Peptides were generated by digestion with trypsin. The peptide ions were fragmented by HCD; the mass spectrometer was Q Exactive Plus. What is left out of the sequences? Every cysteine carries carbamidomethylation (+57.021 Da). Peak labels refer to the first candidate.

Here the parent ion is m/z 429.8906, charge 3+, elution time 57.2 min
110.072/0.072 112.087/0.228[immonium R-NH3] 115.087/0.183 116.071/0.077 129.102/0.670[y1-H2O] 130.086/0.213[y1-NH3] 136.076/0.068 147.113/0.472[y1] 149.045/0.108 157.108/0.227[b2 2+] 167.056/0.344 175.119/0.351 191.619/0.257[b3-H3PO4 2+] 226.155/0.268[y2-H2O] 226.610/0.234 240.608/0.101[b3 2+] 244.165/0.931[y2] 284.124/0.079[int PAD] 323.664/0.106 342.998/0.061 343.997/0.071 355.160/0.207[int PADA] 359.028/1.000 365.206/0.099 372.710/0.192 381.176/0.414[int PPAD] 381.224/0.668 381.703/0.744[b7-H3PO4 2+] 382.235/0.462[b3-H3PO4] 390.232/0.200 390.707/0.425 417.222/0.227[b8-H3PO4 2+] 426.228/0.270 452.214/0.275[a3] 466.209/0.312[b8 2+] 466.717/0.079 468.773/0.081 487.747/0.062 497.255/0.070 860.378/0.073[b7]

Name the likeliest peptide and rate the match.
1) RRS[+79.9663]PPADAIPK [confident]

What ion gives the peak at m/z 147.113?
m/z 147.113 = y1; the last residue (K), charge 1+.